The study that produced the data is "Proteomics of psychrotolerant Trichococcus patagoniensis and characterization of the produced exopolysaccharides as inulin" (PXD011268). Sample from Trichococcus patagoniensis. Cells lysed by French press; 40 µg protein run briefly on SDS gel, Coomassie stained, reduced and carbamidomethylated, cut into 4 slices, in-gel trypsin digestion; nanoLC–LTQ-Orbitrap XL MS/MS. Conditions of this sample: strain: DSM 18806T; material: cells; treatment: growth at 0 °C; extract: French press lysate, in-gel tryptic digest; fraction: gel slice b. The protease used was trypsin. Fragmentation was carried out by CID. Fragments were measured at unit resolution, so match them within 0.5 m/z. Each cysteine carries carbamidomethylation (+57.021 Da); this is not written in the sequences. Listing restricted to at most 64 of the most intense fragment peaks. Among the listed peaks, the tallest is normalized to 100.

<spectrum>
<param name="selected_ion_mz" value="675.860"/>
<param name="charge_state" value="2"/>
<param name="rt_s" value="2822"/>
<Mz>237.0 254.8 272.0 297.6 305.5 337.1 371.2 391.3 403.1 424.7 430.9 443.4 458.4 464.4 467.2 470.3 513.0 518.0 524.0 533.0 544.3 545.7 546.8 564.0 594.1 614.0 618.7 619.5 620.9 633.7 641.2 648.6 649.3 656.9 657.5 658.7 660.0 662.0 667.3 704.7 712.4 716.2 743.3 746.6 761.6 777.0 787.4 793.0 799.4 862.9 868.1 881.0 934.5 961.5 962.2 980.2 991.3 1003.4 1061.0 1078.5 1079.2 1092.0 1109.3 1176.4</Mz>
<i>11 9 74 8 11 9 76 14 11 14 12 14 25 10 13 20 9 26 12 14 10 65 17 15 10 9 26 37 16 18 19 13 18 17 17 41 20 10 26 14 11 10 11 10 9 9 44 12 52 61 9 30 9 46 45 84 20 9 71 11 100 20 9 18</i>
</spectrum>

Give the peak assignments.
y2 272.0, y3 371.2, y4 470.3, y7 787.4, y8 934.5, y9 991.3, b5 564.0, b9 980.2, b10 1079.2, b11 1176.4, b7-H2O 716.2, b9-H2O 962.2

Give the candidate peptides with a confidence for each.
- EETGFLGFVVPR | 99%

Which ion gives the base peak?
The peak at m/z 1079.2 belongs to b10, i.e. the first 10 residues (EETGFLGFVV), charge 1+.